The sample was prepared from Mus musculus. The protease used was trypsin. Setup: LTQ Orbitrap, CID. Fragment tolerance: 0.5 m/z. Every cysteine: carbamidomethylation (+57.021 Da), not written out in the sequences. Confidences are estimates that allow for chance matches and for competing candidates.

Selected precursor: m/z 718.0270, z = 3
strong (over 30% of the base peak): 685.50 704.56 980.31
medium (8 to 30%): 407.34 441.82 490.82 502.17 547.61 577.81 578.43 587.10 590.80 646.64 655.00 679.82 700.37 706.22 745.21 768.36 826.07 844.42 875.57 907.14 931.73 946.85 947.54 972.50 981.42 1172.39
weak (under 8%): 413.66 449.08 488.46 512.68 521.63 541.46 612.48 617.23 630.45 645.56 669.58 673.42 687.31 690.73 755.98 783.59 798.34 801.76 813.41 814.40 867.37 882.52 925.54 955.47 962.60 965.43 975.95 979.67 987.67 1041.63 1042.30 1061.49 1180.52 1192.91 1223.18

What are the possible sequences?
IQFLDQVQSLS(+79.97)PEALLDR - 98%

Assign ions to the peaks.
685.50 -> precursor-H3PO4 3+, 980.31 -> y8, 704.56 -> y12 2+, 655.00 -> y11 2+, 745.21 -> b6, 875.57 -> b15 2+, 931.73 -> b16 2+, 587.10 -> y5 or b10 2+, 577.81 -> b10-H2O 2+, 407.34 -> y7 2+, 844.42 -> b7, 907.14 -> y16-H3PO4 2+, 590.80 -> y10 2+, 981.42 -> y8 iso1, 502.17 -> b4, 441.82 -> y8-H3PO4 2+, 768.36 -> y13 2+, 547.61 -> y9 2+, 490.82 -> y8 2+, 1172.39 -> b10, 946.85 -> y16-H2O 2+, 972.50 -> b8, 813.41 -> y7, 617.23 -> b5, 1180.52 -> y10, 814.40 -> y7 iso1

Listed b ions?
b4, b5, b6, b7, b8, b10, b15 and b16.

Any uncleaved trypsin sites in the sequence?
No missed sites.